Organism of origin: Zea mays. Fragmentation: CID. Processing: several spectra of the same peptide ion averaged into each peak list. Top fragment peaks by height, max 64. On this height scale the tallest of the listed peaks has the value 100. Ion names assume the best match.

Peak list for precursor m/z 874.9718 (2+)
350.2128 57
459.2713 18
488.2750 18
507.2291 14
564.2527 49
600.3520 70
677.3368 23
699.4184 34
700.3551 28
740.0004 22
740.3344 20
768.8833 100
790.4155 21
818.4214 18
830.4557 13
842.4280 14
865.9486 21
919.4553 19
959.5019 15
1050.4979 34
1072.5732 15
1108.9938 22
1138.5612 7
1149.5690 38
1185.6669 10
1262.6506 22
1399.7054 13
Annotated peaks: b3 at 350.2128; y5 at 507.2291; y6 at 564.2527; b5 at 600.3520; y7 at 677.3368; b6 at 699.4184; y13^2 at 700.3551; y14^2 at 768.8833; y8 at 790.4155; y15^2 at 818.4214; b7 at 830.4557; parent-18^2 at 865.9486; y9 at 919.4553; b8 at 959.5019; y10 at 1050.4979; b9 at 1072.5732; y11 at 1149.5690; b10 at 1185.6669; y12 at 1262.6506; y13 at 1399.7054
Ranking: {"IVHHIVMELLGSGTDK": "very high"}
PTMs: none
Elemental formula: C77H129N21O23S
Monoisotopic mass: 1747.9291 Da
Intensity explained: 84%
Backbone bonds with an ion: 11 of 15
Order not shown by the fragments: S12-K16